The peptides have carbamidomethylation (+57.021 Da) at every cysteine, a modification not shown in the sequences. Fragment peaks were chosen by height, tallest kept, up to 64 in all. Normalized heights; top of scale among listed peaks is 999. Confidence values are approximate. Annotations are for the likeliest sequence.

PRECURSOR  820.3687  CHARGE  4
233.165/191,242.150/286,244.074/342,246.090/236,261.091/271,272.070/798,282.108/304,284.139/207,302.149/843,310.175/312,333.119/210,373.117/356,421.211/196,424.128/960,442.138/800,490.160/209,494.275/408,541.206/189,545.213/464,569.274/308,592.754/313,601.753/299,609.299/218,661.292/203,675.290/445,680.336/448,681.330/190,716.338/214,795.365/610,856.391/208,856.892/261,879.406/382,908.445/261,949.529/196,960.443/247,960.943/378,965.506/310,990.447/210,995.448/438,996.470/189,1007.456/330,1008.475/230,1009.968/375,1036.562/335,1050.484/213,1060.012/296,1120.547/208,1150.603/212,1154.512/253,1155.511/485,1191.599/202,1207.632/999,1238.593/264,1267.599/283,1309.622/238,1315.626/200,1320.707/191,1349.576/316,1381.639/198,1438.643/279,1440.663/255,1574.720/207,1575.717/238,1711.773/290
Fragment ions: y2 310.18 | y4 569.27 | y5 716.34 | y6 879.41 | y7 1007.46 | y8 1120.55 | y12 1574.72 | y13 1711.77 | y13^2+ 856.39 | y15^2+ 960.44 | y16^2+ 1009.97 | b2 272.07 | b3 373.12 | y3-NH3 421.21 | y17-H2O^2+ 1050.48 | y26-NH3^2+ 1575.72 | b4-H2O 442.14 | b5-H2O 541.21 | a2 244.07 | internal NMED 490.16 | y13^2+ 13C 856.89 | y15^2+ 13C 960.94
Assignment: [-17.0265]-QCTSVNMEDLVVAHHEMGHIQYFMQYK (fairly high, 90%)
Formula: C143H212N38O43S4 | Theoretical neutral mass: 3277.4453 Da | Bond coverage: 12 of 26 | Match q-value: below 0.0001 | Measured neutral mass: 3277.446 Da

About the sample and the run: The sample analysed here came from Ovis aries. Experimental condition: strain: hair sheep. Digest: trypsin. The instrument used was Q Exactive Plus.